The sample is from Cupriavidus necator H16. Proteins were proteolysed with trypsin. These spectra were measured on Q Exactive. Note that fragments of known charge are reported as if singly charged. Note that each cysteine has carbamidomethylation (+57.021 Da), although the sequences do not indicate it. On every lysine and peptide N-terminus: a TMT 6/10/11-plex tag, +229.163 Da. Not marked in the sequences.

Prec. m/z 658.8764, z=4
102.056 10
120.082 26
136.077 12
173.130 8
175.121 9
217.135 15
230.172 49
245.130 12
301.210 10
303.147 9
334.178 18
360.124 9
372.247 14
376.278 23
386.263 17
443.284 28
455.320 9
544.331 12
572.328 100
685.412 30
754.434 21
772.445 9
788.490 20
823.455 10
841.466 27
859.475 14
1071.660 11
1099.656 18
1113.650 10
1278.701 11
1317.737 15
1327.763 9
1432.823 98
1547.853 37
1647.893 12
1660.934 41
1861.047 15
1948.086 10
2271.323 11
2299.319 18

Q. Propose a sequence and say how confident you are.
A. AAAELSSLLDYRPEVPKPFA (prob. 0.99)

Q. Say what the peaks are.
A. 334.18 y3, 788.49 y5, 1113.65 y8, 1432.82 y10, 1547.85 y11, 1660.93 y12, 1861.05 y14, 1948.09 y15, 301.21 b1, 372.25 b2, 443.28 b3, 572.33 b4, 685.41 b5, 772.45 b6, 859.48 b7, 2299.32 b17, 754.43 b6-H2O, 841.47 b7-H2O, 544.33 a4, 2271.32 a17, 217.14 internal PF-CO, 245.13 internal PF, 455.32 internal PK, 102.06 imm E, 120.08 imm F, 136.08 imm Y, 230.17 tag ion

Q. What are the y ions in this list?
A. y3, y5, y8, y10, y11, y12, y14 and y15.